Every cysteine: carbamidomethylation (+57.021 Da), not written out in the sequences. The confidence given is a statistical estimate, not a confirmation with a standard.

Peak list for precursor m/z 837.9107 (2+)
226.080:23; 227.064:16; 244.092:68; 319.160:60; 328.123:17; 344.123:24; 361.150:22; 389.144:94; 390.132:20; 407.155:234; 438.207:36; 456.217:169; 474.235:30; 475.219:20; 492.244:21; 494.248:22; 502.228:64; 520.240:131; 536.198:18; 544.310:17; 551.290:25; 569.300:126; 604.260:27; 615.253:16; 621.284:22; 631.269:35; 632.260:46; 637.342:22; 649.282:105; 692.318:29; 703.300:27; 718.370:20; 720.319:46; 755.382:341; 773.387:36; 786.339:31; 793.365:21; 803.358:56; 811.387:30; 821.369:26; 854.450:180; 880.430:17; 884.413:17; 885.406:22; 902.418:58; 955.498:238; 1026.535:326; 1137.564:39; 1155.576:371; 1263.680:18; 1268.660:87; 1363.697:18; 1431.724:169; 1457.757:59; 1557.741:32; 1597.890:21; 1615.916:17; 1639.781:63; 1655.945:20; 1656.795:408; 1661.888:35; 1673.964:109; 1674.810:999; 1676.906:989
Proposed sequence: ENYLEATVWIHGDK
Confidence: confident
Other candidates: -
Elemental formula: C76H111N19O24; Mass error: +1.1 ppm; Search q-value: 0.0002; Observed mass: 1673.807 Da; Stretches of unproven order: G12-K14
Peak labels: 1674.810 (prec), 1155.576 (y10), 755.382 (y6), 1026.535 (y9), 955.498 (y8), 407.155 (b3), 854.450 (y7), 456.217 (y4), 1431.724 (y12), 520.240 (b4), 569.300 (y5), 649.282 (b5), 389.144 (b3-H2O), 1268.660 (y11), 244.092 (b2), 502.228 (b4-H2O), 319.160 (y3), 902.418 (b8-H2O), 803.358 (b7-H2O), 632.260 (b5-NH3), 720.319 (b6), 1137.564 (y10-H2O), 773.387 (y13 2+), 438.207 (y4-H2O), 631.269 (b5-H2O), 821.369 (b7), 551.290 (y5-H2O), 226.080 (b2-H2O), 621.284 (a5), 494.248 (internal-WIHG), 492.244 (a4), 793.365 (a7), 390.132 (b3-NH3), 227.064 (b2-NH3)

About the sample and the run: The sample analysed here came from Mus musculus. Experimental condition: treatment: proximity-dependent biotinylation of Lima1 interactors; extract: anti-biotin antibody enrichment of biotinylated peptides. Protein digestion was performed with trypsin. Instrument | timsTOF Pro. Where isotope peaks gave a fragment's charge, it was converted to its singly charged m/z.